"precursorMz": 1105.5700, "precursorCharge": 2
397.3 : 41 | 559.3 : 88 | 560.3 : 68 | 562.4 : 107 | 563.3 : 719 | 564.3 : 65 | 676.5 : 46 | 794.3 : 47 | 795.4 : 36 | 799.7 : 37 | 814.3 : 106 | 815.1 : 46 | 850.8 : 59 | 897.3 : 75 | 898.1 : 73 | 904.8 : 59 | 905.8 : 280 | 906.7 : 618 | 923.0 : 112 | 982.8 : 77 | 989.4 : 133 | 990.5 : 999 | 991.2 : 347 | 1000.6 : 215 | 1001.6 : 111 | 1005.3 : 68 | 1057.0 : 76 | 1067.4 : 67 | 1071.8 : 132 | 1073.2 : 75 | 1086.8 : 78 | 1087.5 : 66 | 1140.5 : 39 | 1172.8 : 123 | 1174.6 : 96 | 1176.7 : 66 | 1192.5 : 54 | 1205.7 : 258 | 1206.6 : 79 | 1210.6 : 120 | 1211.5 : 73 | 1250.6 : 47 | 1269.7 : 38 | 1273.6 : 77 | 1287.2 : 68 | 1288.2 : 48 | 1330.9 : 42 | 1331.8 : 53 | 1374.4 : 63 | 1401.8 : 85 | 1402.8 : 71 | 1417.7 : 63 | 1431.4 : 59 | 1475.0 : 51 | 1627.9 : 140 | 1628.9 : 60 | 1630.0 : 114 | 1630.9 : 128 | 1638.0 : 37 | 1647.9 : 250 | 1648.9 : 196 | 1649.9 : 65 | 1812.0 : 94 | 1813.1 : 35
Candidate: ETPAPSPEGATTAPVQIPPSPR[Label:13C(6)15N(4)]
P(correct): 0.90
PTMs: a heavy SILAC label on R22
Calculated monoisotopic mass: 2209.1254 Da
Bond coverage: 9 of 21
From protein: Nascent polypeptide-associated complex subunit alpha, muscle-specific form (Naca, P70670)
Species: Mus musculus
Precursor neutral mass: 2209.125 Da
Peak identities: y5 at 563.3 | y5 isotope at 564.3 | y6 at 676.5 | y16++ at 814.3 | y18++ at 906.7 | y20++ at 990.5 | y9 at 1000.6 | y9 isotope at 1001.6 | y10 at 1071.8 | y11 at 1172.8 | b13-H2O at 1192.5 | b13 at 1210.6 | b13 isotope at 1211.5 | y14 at 1401.8 | y14 isotope at 1402.8 | y16 at 1627.9 | y16 isotope at 1628.9 | b17-H2O at 1630.0 | b17-NH3 at 1630.9 | b17 at 1647.9 | b17 isotope at 1648.9 | y18 at 1812.0 | y18 isotope at 1813.1

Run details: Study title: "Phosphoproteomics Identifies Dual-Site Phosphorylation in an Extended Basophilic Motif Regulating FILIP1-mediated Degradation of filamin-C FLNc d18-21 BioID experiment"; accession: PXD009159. The origin of the sample is Mus musculus. The sample: strain: C2; material: myotubes; treatment: electrical pulse stimulation 4 h; time: differentiation day 4; extract: streptavidin pull-down of biotinylated proteins; mixed conditions: BirA* control, BirA*-FLNc d18-21 with biotin, BirA*-FLNc d18-21 without biotin. Cleaved with trypsin. The data come from LTQ Orbitrap Elite. The fragment scans are low resolution (about ±0.5 m/z).